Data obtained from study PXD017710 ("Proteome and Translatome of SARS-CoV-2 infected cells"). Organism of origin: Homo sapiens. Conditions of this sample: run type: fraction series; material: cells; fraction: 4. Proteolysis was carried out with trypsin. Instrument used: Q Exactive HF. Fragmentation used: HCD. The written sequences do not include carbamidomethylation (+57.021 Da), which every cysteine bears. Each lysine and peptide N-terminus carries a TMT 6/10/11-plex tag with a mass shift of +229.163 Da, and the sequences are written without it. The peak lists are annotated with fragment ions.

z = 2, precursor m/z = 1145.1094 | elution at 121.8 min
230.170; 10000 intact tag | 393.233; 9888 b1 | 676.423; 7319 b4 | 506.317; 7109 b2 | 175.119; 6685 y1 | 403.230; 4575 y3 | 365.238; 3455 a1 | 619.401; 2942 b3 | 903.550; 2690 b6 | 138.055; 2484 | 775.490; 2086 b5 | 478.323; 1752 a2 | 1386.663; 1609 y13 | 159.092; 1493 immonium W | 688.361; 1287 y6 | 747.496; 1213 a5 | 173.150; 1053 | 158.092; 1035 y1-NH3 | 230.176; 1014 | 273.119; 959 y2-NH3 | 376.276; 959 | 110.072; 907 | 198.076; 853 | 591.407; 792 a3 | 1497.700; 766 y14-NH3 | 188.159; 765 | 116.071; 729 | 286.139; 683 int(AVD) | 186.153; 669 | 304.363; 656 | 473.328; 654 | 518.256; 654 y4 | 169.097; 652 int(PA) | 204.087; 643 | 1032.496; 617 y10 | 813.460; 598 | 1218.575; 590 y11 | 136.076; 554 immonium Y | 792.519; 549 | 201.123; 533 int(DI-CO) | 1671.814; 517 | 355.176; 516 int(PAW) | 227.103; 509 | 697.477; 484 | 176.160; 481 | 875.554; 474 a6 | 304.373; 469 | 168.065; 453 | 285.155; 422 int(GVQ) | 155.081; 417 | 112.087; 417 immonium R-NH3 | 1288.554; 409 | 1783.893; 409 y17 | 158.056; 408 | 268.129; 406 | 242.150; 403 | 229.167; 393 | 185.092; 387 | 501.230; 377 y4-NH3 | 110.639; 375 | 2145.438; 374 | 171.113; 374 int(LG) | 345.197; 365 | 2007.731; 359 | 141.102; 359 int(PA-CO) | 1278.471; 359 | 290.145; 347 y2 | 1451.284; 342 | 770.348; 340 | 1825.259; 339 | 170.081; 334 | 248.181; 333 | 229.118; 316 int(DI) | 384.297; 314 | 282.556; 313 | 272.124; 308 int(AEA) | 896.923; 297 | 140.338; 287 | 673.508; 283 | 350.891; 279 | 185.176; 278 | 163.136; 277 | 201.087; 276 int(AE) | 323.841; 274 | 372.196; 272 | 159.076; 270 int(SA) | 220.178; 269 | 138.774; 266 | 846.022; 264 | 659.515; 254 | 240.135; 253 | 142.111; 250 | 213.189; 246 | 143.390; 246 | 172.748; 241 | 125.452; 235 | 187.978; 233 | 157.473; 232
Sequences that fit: {"YLLGVQPAWGSAEAVDIDR": "99%"}
Modifications: only the fixed ones
Molecular formula: C101[13C]4H162N25[15N]O31
Explained intensity: 74%
Protein's organism: Homo sapiens
Neutral mass: 2288.204 Da
Stretches of unproven order: P7-A8, G10-E13, A14-V15